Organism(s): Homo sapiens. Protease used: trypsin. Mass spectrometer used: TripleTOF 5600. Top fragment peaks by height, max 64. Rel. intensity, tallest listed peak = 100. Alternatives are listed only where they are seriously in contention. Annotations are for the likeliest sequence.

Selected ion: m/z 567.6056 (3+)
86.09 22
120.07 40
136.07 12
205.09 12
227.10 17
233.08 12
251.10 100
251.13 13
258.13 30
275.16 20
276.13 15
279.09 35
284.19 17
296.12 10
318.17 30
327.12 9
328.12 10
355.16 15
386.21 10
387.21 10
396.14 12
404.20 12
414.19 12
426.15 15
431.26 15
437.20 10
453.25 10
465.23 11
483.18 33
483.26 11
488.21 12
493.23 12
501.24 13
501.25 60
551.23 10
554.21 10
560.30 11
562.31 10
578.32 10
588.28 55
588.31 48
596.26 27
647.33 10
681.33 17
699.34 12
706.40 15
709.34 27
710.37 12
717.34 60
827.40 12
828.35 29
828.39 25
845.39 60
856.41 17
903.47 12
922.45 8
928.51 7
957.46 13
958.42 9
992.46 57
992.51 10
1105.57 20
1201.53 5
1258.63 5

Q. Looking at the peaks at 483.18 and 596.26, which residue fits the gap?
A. Subtraction gives 113.08, which matches the residue mass of leucine or isoleucine (L/I) (113.08).

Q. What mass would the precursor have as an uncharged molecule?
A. 1699.795 Da; that is (m/z − 1.00728) times 3.

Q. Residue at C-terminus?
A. K, that is, lysine.

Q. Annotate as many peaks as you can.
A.
- Imm-L/I, 86.09
- a2, 251.10
- y4++, 251.13
- b2, 279.09
- internal PEQ, 355.16
- y7-H2O++, 414.19
- internal FGLL, 431.26
- b4, 483.18
- y4-H2O, 483.26
- y8-NH3++, 488.21
- y4, 501.25
- y5, 588.31
- b5, 596.26
- y6-H2O, 699.34
- b6, 709.34
- y6, 717.34
- y7-H2O, 827.40
- y7-NH3, 828.39
- y7, 845.39
- b7, 856.41
- y8, 992.46
- y9, 1105.57
- y11-NH3, 1258.63

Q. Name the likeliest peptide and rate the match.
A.
1. DYFGLLFQESPEQK, near certain

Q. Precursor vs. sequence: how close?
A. Theoretical m/z = 567.6104, thus error = -8.4 ppm.